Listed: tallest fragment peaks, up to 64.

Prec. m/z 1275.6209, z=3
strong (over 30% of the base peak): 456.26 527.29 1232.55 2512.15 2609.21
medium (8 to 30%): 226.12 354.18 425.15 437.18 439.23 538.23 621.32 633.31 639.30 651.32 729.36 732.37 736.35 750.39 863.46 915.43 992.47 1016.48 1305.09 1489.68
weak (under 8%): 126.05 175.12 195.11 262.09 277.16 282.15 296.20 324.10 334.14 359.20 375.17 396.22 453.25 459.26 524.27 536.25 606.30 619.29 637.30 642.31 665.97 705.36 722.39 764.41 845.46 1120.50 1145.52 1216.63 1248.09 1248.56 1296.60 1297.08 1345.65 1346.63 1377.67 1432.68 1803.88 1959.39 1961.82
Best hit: VLTC[Carbamidomethyl]YLLPQQPPPSLEDAGQQGSLSETWSDAPPSR 99%
Mods: carbamidomethylation on C4; Molecular formula: C167H258N44O57S; Monoisotopic mass: 3823.8363 Da; Error: +1.2 ppm; Explained intensity: 84%; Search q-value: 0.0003; Residues whose order the peaks leave open: V1-Y5, P8-Q10, P12-Q21, P33-S34
Identified fragments:
* 175.12 = y1
* 359.20 = y3
* 456.26 = y4
* 527.29 = y5
* 642.31 = y6
* 729.36 = y7
* 915.43 = y8
* 1016.48 = y9
* 1145.52 = y10
* 1232.55 = y11
* 1345.65 = y12
* 1432.68 = y13
* 1489.68 = y14
* 2512.15 = y24
* 2609.21 = y25
* 1305.09 = y25(2+)
* 637.30 = b5
* 750.39 = b6
* 863.46 = b7
* 1216.63 = b10
* 439.23 = y4-NH3
* 736.35 = y14-H2O(2+)
* 1296.60 = y25-NH3(2+)
* 296.20 = b3-H2O
* 619.29 = b5-H2O
* 732.37 = b6-H2O
* 845.46 = b7-H2O
* 722.39 = a6
* 195.11 = int PP
* 226.12 = int PQ
* 262.09 = int TC[Carbamidomethyl]
* 282.15 = int PPS
* 324.10 = int C[Carbamidomethyl]Y
* 354.18 = int PQQ
* 375.17 = int LTC[Carbamidomethyl]
* 425.15 = int TC[Carbamidomethyl]Y
* 437.18 = int C[Carbamidomethyl]YL
* 538.23 = int LTC[Carbamidomethyl]Y
* 621.32 = int PPPSLE
* 639.30 = int PPSLED

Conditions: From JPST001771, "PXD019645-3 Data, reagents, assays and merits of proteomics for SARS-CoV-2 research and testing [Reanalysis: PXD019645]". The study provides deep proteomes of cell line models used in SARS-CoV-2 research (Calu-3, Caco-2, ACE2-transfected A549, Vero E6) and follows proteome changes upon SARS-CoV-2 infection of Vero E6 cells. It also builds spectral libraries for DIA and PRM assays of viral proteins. Recorded for this sample: material: cells. The proteins underwent trypsin digestion. For these measurements the instrument was Orbitrap Fusion Lumos.